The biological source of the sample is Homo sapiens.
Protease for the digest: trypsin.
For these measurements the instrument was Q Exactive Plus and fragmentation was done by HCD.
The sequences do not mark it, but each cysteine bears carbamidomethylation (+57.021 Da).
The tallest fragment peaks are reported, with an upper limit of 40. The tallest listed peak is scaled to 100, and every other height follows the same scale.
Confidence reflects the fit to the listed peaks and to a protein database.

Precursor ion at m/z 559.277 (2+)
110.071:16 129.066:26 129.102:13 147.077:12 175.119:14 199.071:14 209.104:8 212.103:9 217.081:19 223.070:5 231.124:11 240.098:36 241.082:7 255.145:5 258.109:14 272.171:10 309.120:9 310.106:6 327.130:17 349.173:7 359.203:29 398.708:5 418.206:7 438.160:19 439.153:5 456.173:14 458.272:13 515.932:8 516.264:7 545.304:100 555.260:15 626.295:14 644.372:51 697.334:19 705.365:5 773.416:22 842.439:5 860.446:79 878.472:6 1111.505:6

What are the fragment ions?
- 175.119: y1
- 272.171: y2
- 359.203: y3
- 458.272: y4
- 545.304: y5
- 644.372: y6
- 773.416: y7
- 860.446: y8
- 258.109: b2
- 255.145: y2-NH3
- 842.439: y8-H2O
- 240.098: b2-H2O
- 241.082: b2-NH3
- 327.130: b3-H2O
- 456.173: b4-H2O
- 199.071: SE-H2O internal
- 217.081: SE internal

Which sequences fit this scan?
1. EQSEVSVSPR: high

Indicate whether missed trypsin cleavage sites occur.
No site was missed.

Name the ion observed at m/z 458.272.
For m/z 458.272, the assignment is y4: the last 4 residues (VSPR), charge 1+.

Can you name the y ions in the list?
y1, y2, y3, y4, y5, y6, y7 and y8.

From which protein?
Arginine/serine-rich coiled-coil protein 2 (RSRC2, Q7L4I2), residues 25 to 34.